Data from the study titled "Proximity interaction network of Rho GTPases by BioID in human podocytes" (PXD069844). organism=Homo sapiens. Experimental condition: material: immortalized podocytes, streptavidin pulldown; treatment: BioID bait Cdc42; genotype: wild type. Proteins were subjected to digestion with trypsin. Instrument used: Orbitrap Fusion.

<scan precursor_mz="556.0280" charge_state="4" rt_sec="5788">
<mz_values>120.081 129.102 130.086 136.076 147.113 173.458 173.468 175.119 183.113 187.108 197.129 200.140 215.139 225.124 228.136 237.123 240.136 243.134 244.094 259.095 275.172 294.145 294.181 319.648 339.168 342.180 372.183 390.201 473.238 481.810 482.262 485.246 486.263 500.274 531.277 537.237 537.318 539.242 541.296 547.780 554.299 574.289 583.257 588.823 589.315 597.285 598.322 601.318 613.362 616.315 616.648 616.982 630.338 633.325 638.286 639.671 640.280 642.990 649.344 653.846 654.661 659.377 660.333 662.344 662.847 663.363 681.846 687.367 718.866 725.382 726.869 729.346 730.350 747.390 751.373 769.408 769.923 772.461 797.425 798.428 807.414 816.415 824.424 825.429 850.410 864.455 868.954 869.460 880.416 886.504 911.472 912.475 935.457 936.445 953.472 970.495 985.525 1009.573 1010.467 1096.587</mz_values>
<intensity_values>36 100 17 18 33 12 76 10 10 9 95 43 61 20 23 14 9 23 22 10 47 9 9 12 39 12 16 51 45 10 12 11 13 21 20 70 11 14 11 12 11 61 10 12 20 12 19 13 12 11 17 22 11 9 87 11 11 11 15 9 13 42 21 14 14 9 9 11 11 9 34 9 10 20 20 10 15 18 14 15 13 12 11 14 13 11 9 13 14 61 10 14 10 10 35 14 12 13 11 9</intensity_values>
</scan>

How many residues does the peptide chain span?
Residue count: 19.

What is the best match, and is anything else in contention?
ELNEDKLEKLEELTM[+15.9949]DGAK
Confidence: 0.99

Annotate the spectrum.
147.11: y1+
275.17: y3+
390.20: y4+
537.24: y5+
638.29: y6+
319.65: y6++
751.37: y7+
880.42: y8+
660.33: y17+++
243.13: b2+
729.35: b6+
129.10: y1-H2O+
130.09: y1-NH3+
200.14: y2-H2O+
372.18: y4-H2O+
473.24: y5-CH4SO+
574.29: y6-CH4SO+
816.42: y8-CH4SO+
225.12: b2-H2O+
339.17: b3-H2O+
824.42: b7-H2O+
953.47: b8-H2O+
598.32: b10-NH3++
662.34: b11-H2O++
662.85: b11-NH3++
726.87: b12-H2O++
215.14: a2+
244.09: internal DGA
486.26: internal EDKL
500.27: internal EKLE